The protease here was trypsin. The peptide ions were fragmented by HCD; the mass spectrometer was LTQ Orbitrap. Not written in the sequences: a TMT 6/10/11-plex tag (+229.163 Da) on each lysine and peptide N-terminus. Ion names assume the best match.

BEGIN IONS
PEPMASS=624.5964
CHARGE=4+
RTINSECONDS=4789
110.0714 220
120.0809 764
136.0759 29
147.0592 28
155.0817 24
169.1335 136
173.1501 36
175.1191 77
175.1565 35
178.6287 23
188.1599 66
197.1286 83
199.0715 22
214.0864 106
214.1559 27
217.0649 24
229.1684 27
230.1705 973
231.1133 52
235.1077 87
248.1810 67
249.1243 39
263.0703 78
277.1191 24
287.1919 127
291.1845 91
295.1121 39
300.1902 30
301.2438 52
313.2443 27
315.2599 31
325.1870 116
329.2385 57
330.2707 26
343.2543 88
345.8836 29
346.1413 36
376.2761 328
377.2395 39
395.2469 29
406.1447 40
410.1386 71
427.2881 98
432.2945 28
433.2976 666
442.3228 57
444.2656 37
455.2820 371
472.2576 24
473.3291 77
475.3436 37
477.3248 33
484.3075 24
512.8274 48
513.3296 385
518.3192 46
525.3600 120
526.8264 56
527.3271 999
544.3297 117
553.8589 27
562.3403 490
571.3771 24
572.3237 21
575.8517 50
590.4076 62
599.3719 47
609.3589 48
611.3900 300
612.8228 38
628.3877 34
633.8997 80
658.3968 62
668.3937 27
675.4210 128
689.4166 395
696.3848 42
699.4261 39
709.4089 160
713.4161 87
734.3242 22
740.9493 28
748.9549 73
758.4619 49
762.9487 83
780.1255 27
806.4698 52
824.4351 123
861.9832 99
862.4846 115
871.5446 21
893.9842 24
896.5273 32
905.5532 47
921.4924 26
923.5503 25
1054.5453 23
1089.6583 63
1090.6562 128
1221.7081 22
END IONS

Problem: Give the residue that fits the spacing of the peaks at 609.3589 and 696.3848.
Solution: The interval measures 87.0259 and matches serine (S), residue mass 87.0320.

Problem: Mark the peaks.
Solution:
376.2761 y1 +K
433.2976 y2 +G
562.3403 y3 +E
709.4089 y4 +F
824.4351 y5 +D
287.1919 b1 +G
455.2820 b3 +PA
609.3589 b5 +PG
696.3848 b6 +S
527.3271 b7++ +K
575.8517 b8++ +P
689.4166 b10++ +VQ
762.9487 b11++ +F
893.9842 b13++ +M(+15.99)D
544.3297 y3-H2O
1054.5453 y7-CH4SO
518.3192 b7-H2O++
427.2881 a3
668.3937 a6
155.0817 PG internal
169.1335 PV-CO internal
197.1286 PV internal
249.1243 FE-CO internal
263.0703 M(+15.99)D internal
277.1191 FE internal
295.1121 FM(+15.99) internal
325.1870 PVQ internal
410.1386 FM(+15.99)D internal
472.2576 PVQF internal
599.3719 PGSK internal
120.0809 F immonium
230.1705 tag ion

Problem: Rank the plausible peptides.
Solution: GPAPGSKPVQFM(+15.99)DFEGK
Probability: 0.99
Runners-up: none in contention

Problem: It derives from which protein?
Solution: Sodium-coupled neutral amino acid transporter 5 (SLC38A5, Q8WUX1), residues 31 to 47.

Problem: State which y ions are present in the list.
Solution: y1, y2, y3, y4 and y5.

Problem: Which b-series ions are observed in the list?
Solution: b1, b3, b5, b6, b7, b8, b10, b11 and b13.

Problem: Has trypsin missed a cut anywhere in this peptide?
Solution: No.